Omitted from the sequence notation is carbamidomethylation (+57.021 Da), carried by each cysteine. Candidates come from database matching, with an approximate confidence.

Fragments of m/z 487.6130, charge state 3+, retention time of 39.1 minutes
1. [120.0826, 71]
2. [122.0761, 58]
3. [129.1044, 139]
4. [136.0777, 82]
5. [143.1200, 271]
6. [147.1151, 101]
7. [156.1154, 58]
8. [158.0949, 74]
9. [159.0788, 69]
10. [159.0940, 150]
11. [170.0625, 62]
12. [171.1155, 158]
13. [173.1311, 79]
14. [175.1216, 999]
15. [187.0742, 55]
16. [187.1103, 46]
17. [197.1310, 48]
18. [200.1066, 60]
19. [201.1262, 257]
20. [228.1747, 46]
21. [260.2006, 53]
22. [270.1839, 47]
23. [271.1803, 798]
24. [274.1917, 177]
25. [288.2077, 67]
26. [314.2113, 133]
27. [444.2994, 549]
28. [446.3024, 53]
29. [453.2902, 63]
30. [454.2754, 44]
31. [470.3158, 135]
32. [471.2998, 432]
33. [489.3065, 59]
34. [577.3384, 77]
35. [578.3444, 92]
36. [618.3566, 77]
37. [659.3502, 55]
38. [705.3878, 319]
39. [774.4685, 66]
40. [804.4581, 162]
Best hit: KPVEM(ox)TGESLIIK
Estimated confidence: low, 60%
Also possible: something unlisted (low, 40%)
Measured neutral mass: 1459.817 Da
Annotated peaks: 147.1151 [y1]; 260.2006 [y2]

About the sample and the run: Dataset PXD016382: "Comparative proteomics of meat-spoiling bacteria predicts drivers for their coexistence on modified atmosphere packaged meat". Recorded for this sample: material: bacterial cells; medium: meat simulation medium; time: exponential growth phase. Proteolysis: trypsin. Data were collected with HCD fragmentation on Q Exactive HF-X.